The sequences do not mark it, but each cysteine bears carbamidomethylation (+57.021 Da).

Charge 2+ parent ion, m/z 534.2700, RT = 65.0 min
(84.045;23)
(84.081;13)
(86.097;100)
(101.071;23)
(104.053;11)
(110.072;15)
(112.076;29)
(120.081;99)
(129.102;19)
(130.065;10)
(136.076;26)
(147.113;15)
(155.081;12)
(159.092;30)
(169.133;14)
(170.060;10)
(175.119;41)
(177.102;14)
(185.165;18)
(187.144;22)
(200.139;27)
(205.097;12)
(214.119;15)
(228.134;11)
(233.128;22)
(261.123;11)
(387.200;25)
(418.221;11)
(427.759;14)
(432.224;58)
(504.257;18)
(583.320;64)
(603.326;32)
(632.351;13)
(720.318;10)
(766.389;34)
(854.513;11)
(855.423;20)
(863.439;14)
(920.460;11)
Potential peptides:
  FGPYVNWGK (confidence 99%)
Calculated mass: 1066.5236 Da; Cleavages seen: 6 of 8; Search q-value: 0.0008; Neutral mass: 1066.525 Da
Fragment ions: y1+ +K at 147.11, y4+ +NWG at 504.26, y5+ +V at 603.33, y6+ +Y at 766.39, y7+ +P at 863.44, y7++ at 432.22, y8+ +G at 920.46, b2+ +FG at 205.10, y1-H2O+ at 129.10, a2+ at 177.10, K-NH3 immonium at 84.08, F immonium at 120.08, Y immonium at 136.08, W immonium at 159.09

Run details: Sample source (organism): Methylocystis hydrogenophila. Conditions of this sample: strain: SC2; material: cells. For digestion, trypsin was used. What were the spectra measured on? Q Exactive.